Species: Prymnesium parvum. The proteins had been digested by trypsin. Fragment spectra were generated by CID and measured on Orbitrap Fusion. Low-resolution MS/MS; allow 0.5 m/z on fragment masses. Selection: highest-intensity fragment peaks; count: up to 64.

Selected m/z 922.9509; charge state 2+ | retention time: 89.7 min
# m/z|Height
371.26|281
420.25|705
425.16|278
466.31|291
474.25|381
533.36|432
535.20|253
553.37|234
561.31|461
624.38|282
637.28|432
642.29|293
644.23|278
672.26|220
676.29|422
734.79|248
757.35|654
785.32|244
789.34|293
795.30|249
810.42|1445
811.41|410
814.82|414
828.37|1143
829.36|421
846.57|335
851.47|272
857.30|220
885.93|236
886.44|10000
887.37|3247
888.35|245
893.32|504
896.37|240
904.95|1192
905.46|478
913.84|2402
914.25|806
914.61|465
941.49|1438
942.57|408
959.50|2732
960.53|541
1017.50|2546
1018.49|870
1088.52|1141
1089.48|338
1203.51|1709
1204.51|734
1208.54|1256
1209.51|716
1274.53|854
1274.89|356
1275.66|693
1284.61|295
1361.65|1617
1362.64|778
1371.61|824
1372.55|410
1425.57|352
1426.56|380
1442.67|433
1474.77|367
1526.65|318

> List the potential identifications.
* IGVTLSADAMPLDQEER (0.99)

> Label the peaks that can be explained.
- 371.26: b4
- 466.31: b5-H2O
- 553.37: b6-H2O
- 561.31: y4
- 624.38: b7-H2O
- 642.29: b7
- 676.29: y5
- 757.35: b8
- 789.34: y6
- 810.42: b9-H2O
- 811.41: b9-H2O M+1
- 828.37: b9
- 829.36: b9 M+1
- 886.44: y7
- 887.37: y7 M+1
- 913.84: precursor-H2O²⁺
- 941.49: b10-H2O
- 942.57: b10-H2O M+1
- 959.50: b10
- 960.53: b10 M+1
- 1017.50: y8
- 1018.49: y8 M+1
- 1088.52: y9
- 1089.48: y9 M+1
- 1203.51: y10
- 1204.51: y10 M+1
- 1274.53: y11
- 1284.61: b13
- 1361.65: y12
- 1362.64: y12 M+1
- 1474.77: y13

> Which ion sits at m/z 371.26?
mz=371.26; ion=b4; description=the first 4 residues (IGVT), charge 1+

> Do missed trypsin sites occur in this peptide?
No.